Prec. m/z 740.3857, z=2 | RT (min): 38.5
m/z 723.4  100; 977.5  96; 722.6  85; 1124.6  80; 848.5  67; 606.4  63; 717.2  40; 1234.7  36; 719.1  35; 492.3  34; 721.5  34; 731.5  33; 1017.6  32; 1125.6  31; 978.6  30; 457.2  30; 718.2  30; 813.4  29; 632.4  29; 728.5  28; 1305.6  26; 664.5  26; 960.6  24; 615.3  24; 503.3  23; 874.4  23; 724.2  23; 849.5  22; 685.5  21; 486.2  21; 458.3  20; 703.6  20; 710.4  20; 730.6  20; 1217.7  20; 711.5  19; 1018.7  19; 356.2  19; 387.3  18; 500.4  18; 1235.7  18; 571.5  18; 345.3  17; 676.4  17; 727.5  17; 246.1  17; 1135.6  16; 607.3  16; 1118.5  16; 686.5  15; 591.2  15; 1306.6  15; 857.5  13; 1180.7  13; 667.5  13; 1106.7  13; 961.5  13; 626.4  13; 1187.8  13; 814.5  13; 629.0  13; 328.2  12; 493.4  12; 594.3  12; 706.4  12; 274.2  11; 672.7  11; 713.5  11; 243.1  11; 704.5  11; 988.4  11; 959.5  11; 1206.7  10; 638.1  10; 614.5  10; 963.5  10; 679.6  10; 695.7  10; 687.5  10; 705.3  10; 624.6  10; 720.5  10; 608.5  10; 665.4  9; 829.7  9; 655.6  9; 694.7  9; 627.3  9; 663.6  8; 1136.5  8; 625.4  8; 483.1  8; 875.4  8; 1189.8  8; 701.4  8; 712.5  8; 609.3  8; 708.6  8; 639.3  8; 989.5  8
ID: GANLFELENFVAR [99%]
Precursor error: +3.4 ppm; Matched intensity: 42%; Protein match: Bacterioferritin BfrB (bfrB, P9WNE5); Organism: Mycobacterium tuberculosis; Peptide ends: one end was not made by the enzyme
Annotated peaks: 243.1 is b3, 246.1 is y2, 328.2 is a4 or y3-NH3, 345.3 is y3, 356.2 is b4, 486.2 is b5-NH3, 492.3 is y4, 493.4 is y4 isotope, 503.3 is b5, 606.4 is y5, 607.3 is y5 isotope, 615.3 is b6-NH3, 632.4 is b6, 676.4 is y11++, 731.5 is p-H2O++, 848.5 is y7, 849.5 is y7 isotope, 857.5 is b8-NH3, 874.4 is b8, 875.4 is b8 isotope, 959.5 is y8-H2O, 977.5 is y8, 978.6 is y8 isotope, 988.4 is b9, 989.5 is b9 isotope, 1124.6 is y9, 1125.6 is y9 isotope, 1135.6 is b10, 1136.5 is b10 isotope, 1234.7 is b11, 1235.7 is b11 isotope, 1305.6 is b12, 1306.6 is b12 isotope

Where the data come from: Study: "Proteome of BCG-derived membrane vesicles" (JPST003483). The sample was taken from Mycobacterium tuberculosis variant bovis BCG. Recorded for this sample: strain: BCG; material: membrane vesicles; extract: SDS-PAGE in-gel tryptic digest. Cleavage enzyme: trypsin. MS used: LTQ Orbitrap Velos Pro. Fragments were measured at unit resolution, so match them within 0.5 m/z.